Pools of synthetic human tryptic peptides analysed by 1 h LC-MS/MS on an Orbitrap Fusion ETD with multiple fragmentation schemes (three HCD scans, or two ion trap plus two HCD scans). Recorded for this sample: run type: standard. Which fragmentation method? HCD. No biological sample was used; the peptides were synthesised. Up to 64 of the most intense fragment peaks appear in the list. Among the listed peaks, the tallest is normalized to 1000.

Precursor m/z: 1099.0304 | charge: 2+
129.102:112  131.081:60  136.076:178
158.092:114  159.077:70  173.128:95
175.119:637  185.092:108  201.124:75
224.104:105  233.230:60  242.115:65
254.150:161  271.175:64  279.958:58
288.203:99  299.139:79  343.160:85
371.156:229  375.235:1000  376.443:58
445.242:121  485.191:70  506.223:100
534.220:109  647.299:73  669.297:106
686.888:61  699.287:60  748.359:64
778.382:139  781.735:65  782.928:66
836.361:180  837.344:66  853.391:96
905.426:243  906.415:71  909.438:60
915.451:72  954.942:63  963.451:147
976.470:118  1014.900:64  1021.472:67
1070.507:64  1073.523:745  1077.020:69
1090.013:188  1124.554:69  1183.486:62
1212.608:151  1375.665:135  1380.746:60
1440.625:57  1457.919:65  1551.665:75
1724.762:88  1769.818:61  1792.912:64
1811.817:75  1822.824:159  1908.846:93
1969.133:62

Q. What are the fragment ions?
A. 131.081 [a2], 136.076 [imm Y], 158.092 [y1-NH3], 159.077 [b2], 173.128 [int. SL-CO], 175.119 [y1], 185.092 [int. PS], 201.124 [int. SL], 224.104 [int. PSG-H2O], 242.115 [int. PSG], 254.150 [b3-H2O], 271.175 [y2-NH3], 288.203 [y2], 343.160 [int. APSS], 371.156 [int. PSGE], 375.235 [y3], 534.220 [int. PSGEY], 778.382 [y14^2], 905.426 [y9], 906.415 [y17-NH3^2], 954.942 [y18-NH3^2], 963.451 [y18^2], 976.470 [y10], 1073.523 [y11], 1212.608 [y12-NH3], 1375.665 [y13-NH3], 1811.817 [y17-NH3], 1822.824 [b18]

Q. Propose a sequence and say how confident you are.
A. GTIPSGEYYRPAPSSSGDSLR 99%

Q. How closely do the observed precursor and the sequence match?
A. m/z (calc) = 1099.0296; error = +0.7 ppm.

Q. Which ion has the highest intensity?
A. m/z 375.235 represents y3, namely the last 3 residues (SLR), charge 1+.

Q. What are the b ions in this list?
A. b2 and b18.